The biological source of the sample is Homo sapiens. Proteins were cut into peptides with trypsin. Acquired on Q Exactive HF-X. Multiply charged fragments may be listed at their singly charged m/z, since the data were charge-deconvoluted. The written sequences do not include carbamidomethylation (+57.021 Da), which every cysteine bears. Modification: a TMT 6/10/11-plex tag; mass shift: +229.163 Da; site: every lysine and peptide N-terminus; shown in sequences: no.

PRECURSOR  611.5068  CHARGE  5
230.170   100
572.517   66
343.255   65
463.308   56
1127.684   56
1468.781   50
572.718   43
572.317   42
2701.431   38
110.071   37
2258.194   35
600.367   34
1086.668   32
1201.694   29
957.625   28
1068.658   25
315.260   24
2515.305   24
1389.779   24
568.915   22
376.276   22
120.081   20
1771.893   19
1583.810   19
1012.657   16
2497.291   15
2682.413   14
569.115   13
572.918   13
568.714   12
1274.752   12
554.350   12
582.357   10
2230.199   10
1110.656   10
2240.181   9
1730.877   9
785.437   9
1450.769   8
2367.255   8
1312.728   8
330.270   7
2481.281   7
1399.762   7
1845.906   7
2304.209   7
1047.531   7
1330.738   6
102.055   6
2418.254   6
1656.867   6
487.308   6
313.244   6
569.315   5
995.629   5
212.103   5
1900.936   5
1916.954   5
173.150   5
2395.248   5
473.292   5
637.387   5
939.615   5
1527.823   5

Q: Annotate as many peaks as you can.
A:
E immonium 102.055
H immonium 110.071
F immonium 120.081
PN internal 212.103
cleaved tag 230.170
a1 315.260
b1 343.255
y1 376.276
y2 463.308
KD internal 473.292
EK internal 487.308
b3 554.350
y3-H2O 582.357
y3 600.367
b4-H2O 637.387
PNTKD internal 785.437
y4-H2O 939.615
y4 957.625
b5-NH3 995.629
b5 1012.657
y5-H2O 1068.658
y5 1086.668
b6-NH3 1110.656
b6 1127.684
y6 1201.694
b7 1274.752
y7-H2O 1312.728
y7 1330.738
b8 1389.779
y8-H3PO4 1399.762

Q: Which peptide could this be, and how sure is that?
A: IPNTKDFDS[Phospho]S[Phospho]EDEKHSK
Match probability: 0.99
Close rivals: -

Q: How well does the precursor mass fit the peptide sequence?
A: The theoretical m/z is 611.5066, which gives an error of +0.3 ppm.

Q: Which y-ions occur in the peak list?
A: y1, y2, y3, y4, y5, y6 and y7.

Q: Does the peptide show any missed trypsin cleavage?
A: 2 skipped, after K5 and K14.

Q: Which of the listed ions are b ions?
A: b1, b3, b5, b6, b7 and b8.